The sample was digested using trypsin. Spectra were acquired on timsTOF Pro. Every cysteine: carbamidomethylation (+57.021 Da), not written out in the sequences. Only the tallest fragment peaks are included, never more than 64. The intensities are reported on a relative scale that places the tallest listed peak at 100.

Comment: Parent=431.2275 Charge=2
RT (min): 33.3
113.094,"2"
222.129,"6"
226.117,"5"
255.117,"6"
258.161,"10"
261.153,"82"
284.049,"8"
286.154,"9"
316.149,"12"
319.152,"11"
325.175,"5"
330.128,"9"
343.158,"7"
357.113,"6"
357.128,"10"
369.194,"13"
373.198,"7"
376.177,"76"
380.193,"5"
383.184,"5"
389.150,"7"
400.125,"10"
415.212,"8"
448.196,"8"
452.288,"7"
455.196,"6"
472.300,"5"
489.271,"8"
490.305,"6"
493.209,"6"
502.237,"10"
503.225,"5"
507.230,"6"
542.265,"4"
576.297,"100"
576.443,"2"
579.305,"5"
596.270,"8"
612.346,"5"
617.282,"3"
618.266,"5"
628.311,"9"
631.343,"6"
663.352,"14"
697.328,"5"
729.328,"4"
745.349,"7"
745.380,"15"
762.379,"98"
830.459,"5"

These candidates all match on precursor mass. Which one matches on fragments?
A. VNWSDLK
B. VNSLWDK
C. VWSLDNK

C, peptide VWSLDNK. Per candidate, the matched b and y ions number 1 for A, 1 for B and 6 for C.

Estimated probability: 95%
Peak assignments: 258.161 is a2, 261.153 is y2, 286.154 is b2, 316.149 is internal SLD, 343.158 is internal LDN, 376.177 is y3, 489.271 is y4, 576.297 is y5, 697.328 is b6-H2O, 745.349 is y6-NH3, 762.379 is y6